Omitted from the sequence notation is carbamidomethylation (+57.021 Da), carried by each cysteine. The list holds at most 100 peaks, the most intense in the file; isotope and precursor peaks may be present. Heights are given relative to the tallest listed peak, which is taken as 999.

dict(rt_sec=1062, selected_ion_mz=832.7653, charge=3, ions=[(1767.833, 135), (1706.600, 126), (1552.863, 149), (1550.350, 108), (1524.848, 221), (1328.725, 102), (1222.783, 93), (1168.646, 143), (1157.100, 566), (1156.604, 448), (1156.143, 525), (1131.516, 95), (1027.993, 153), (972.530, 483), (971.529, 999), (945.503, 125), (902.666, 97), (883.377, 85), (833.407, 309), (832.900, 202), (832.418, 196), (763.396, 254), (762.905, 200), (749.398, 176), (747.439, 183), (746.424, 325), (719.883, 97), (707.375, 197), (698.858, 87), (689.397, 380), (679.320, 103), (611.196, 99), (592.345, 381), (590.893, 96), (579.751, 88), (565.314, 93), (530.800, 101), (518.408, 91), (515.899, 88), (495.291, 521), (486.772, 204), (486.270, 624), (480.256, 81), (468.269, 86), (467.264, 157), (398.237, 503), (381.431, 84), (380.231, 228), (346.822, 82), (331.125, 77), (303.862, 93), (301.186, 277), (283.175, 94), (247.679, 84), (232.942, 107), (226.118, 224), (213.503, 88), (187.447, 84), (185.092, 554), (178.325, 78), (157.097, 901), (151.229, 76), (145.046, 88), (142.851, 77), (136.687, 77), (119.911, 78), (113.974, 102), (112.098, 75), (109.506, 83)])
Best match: SPPGKPQGPPPQGGNQPQGPPPPPGK at M+1 (80%)
Measured neutral mass: 2495.274 Da (M+1 peak)
Explained peaks: a2 at 157.10, b2 at 185.09, internal PQ at 226.12, y3-18 at 283.18, y3 at 301.19, y4-18 at 380.23, y4 at 398.24, b5 at 467.26, b5 iso1 at 468.27, y10(2+) at 486.27, y10(2+) iso1 at 486.77, y5 at 495.29, y6 at 592.35, y7 at 689.40, b15(2+) at 698.86, y8 at 746.42, b8 at 749.40, y10 at 971.53, y10 iso1 at 972.53

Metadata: The sample comes from Homo sapiens. The fragments were produced by HCD.